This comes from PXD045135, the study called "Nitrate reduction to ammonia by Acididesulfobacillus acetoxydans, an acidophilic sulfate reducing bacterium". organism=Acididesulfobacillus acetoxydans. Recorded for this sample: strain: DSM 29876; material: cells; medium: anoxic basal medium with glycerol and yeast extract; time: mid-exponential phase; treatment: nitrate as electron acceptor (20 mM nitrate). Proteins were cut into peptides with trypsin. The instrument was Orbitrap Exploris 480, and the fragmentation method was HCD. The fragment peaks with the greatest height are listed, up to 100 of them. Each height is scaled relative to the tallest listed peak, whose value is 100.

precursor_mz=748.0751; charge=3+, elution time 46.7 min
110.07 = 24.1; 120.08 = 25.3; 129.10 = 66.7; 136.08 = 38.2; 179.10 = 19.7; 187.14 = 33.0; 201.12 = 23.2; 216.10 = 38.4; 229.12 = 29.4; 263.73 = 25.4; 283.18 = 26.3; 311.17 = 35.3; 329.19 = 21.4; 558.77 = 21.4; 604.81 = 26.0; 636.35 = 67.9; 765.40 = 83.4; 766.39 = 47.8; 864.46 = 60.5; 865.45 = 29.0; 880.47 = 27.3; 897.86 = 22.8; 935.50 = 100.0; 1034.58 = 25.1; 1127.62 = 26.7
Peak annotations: 636.35 = y5; 765.40 = y6; 864.46 = y7; 935.50 = y8; 1034.58 = y9; 216.10 = b3; 329.19 = b4; 311.17 = b4-H2O; 201.12 = internal EV-CO; 229.12 = internal EV; 120.08 = imm(F)
Candidates:
* GGTLPAVLNAANEVAVESFLNR [90%]
Modifications: none
Elemental formula: C98H160N28O32
Monoisotopic mass: 2241.1753 Da
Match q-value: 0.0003
Taxon: Acididesulfobacillus acetoxydans
Order not shown by the fragments: G1-T3, P5-E13, S18-R22